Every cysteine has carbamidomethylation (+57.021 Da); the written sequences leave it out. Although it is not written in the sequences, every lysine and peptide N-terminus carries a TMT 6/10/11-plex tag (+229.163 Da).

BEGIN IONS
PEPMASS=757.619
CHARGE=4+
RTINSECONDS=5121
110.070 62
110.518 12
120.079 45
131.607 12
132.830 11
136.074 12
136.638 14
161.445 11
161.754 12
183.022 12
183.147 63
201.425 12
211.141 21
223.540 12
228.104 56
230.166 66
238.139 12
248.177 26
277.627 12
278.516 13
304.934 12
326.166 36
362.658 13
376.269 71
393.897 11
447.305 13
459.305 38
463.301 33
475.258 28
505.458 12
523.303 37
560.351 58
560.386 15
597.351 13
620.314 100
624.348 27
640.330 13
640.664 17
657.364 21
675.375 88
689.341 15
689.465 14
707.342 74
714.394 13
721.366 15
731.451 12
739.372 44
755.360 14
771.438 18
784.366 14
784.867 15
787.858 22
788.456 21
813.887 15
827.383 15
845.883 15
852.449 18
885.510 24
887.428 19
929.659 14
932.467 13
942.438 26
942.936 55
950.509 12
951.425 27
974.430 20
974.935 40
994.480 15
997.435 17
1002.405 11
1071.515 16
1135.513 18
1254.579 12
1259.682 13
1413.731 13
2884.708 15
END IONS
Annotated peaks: 620.314 -> b3; 675.375 -> y4-CH4SO; 707.342 -> b4; 376.269 -> y1; 230.166 -> cleaved tag; 110.070 -> immonium H; 560.351 -> y3-CH4SO; 120.079 -> immonium F; 739.372 -> y4; 974.935 -> b16-H2O++ isotope; 459.305 -> y2-CH4SO; 523.303 -> y2; 326.166 -> int PLD; 475.258 -> y6++; 624.348 -> y3; 951.425 -> b6; 885.510 -> y6-CH4SO; 788.456 -> y5-CH4SO; 974.430 -> b16-H2O++; 887.428 -> b6-CH4SO; 852.449 -> y5; 1135.513 -> b8; 1071.515 -> b8-CH4SO; 689.341 -> b4-H2O; 721.366 -> y4-H2O
Peptide call: QFDSPM[+15.9949]PSPFHGGSFTLPLDTM[+15.9949]K 0.90
Calculated mass: 3026.4924 Da
Share of listed intensity explained: 53%
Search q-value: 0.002
Protein's organism: Mus musculus
Observed mass: 3026.447 Da
Order taken from the database: Q1-D3, P5-M6, P7-S8, P9-L17

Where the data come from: Derived from Mus musculus. Sample conditions: run type: fraction series; material: striatum; mixed conditions: vehicle + L-dopa and sitagliptin + L-dopa; fraction: fraction 03. Proteolysis was carried out with trypsin. How were the spectra acquired? On Orbitrap Exploris 240, using HCD.